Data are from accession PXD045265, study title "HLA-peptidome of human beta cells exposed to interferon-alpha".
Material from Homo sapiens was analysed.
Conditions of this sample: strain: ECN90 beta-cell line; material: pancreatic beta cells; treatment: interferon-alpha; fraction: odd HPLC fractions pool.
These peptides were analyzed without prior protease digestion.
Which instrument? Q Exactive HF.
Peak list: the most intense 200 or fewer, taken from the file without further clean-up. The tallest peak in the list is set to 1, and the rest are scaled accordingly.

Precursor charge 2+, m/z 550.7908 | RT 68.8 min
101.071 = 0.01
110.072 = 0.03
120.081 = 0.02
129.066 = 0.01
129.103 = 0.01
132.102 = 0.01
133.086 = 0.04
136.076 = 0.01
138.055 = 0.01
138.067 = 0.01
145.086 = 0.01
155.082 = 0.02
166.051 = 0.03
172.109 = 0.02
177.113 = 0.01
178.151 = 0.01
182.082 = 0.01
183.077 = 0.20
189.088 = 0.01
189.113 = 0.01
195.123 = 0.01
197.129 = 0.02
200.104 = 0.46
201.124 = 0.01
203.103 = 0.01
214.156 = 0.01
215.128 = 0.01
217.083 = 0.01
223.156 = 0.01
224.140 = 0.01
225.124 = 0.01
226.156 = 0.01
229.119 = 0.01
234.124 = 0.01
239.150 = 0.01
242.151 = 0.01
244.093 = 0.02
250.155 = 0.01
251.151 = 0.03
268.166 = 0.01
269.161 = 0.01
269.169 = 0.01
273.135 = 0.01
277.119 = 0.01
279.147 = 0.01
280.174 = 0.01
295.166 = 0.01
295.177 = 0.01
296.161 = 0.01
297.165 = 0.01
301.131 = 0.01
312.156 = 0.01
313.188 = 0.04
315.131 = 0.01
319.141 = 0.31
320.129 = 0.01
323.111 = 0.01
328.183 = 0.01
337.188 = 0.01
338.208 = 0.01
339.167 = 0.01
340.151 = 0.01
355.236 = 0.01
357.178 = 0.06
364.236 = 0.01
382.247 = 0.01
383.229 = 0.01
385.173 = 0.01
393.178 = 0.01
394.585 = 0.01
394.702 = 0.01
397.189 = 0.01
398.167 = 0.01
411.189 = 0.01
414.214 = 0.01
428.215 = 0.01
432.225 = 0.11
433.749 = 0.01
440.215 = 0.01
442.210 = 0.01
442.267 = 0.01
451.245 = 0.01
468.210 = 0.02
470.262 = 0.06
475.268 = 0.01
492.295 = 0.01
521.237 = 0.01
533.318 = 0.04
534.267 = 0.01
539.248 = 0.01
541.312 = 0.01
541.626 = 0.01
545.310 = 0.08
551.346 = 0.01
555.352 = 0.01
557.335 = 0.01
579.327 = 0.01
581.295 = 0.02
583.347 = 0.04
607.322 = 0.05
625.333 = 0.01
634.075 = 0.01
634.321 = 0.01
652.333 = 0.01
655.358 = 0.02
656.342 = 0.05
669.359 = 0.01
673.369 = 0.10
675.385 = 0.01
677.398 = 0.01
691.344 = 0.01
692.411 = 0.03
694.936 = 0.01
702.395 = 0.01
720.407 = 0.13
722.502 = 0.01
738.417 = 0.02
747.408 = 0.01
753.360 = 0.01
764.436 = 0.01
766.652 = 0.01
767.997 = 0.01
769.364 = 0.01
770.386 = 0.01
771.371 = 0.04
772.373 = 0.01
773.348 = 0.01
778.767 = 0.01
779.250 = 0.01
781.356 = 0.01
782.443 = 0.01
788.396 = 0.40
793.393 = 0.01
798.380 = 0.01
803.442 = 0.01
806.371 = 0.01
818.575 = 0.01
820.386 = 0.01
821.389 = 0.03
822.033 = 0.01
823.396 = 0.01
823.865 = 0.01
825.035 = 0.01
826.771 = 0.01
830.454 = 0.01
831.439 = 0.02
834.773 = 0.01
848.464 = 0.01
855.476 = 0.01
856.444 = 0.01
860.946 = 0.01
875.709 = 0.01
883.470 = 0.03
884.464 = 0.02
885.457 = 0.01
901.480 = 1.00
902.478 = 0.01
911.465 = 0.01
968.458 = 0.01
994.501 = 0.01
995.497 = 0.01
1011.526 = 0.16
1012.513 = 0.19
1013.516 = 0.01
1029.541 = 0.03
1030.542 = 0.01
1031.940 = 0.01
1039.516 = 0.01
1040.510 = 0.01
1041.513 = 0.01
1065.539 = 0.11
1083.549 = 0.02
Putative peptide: AQLDQLLHY (prob. 0.99)
Modified residues: none; Formula: C50H77N13O15; Calculated mass: 1099.5662 Da; Share of listed intensity explained: 76%; Bonds covered: 8 of 8; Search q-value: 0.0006; Protein match: Secretogranin-1 (CHGB, P05060)
Fragment assignments:
ion	m/z
y1	182.082
y2	319.141
y3	432.225
y4	545.310
y5	673.369
y5^2	337.188
y6	788.396
y6^2	394.702
y7	901.480
y7^2	451.245
y8	1029.541
b2	200.104
b3	313.188
b4	428.215
b6	669.359
b7	782.443
y2-H2O	301.131
y3-H2O	414.214
y5-NH3	656.342
y6-H2O	770.386
y6-NH3	771.371
y7-H2O	883.470
y8-H2O	1011.526
y8-NH3	1012.513
b2-NH3	183.077
b3-H2O	295.177
b3-NH3	296.161
b4-NH3	411.189
b5-NH3	539.248
b6-NH3	652.333
b7-H2O	764.436
a2	172.109
int(LD-CO)	201.124
int(QL-CO)	214.156
int(LH-CO)	223.156
int(LD)	229.119
int(QL)	242.151
int(DQ)	244.093
int(LH)	251.151
int(QLL)	355.236
int(QLD)	357.178
int(LLH)	364.236
int(LDQL)	470.262
int(QLLH)	492.295
imm Q	101.071
imm H	110.072
imm Y	136.076
b3-NH3 13C	297.165
y6-NH3 13C	772.373
y7 13C	902.478
y8-NH3 13C	1013.516
y8 13C	1030.542